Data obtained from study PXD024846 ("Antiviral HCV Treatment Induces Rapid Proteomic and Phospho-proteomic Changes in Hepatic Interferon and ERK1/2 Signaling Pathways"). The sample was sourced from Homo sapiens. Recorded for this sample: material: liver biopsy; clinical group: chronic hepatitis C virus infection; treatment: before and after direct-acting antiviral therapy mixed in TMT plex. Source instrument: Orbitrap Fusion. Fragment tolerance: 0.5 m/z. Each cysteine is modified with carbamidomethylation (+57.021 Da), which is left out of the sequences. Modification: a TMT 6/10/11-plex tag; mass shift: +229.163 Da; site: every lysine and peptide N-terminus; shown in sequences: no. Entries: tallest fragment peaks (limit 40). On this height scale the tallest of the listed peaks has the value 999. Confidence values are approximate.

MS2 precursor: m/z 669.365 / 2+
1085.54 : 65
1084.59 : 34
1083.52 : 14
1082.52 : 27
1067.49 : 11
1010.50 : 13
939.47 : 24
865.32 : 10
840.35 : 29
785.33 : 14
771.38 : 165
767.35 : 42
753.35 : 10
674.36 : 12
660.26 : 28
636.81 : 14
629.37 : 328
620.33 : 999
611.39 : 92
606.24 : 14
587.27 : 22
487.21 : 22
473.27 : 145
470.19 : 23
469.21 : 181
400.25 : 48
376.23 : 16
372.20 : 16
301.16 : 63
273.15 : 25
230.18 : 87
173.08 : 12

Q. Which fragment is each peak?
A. 376.23 -> y(1) +K | 473.27 -> y(2) +P | 587.27 -> y(3) +N | 771.38 -> y(5) +PS | 301.16 -> b(1) +A | 400.25 -> b(2) +V | 865.32 -> b(6) | 840.35 -> y(6)-H3PO4 | 939.47 -> y(7)-H3PO4 | 469.21 -> b(3)-H3PO4 | 767.35 -> b(6)-H3PO4 | 273.15 -> a(1) | 372.20 -> a(2) | 620.33 -> precursor-H3PO4(2+) | 660.26 -> precursor-H2O(2+)

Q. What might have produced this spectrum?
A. AVS[+79.9663]PSNPK
Confidence: firm, 98%

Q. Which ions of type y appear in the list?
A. y1, y2, y3 and y5.